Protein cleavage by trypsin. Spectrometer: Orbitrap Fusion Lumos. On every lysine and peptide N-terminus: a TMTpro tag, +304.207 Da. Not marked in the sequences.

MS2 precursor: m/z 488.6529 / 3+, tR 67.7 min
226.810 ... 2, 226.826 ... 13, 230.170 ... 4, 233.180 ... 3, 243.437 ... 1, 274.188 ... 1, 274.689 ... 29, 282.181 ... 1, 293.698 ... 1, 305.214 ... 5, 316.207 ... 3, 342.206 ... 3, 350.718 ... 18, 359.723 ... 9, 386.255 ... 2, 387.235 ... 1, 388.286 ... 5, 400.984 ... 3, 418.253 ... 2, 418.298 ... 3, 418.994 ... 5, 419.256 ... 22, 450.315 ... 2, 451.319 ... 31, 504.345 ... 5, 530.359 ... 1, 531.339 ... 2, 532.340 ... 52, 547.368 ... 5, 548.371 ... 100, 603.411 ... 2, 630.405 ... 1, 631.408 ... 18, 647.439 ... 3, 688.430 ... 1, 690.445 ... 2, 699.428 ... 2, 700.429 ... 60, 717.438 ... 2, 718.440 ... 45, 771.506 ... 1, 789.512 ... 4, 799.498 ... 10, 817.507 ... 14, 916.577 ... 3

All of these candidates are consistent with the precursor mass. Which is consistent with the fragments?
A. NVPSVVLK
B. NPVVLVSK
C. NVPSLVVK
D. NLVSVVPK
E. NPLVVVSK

D, i.e. NLVSVVPK.

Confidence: 99%
Annotation:
  274.689 y2²⁺
  305.214 whole tag
  419.256 b1
  451.319 y1
  504.345 a2
  530.359 y2-H2O
  531.339 y2-NH3
  532.340 b2
  548.371 y2
  603.411 a3
  631.408 b3
  647.439 y3
  690.445 a4
  700.429 b4-H2O
  718.440 b4
  789.512 a5
  799.498 b5-H2O
  817.507 b5
  916.577 b6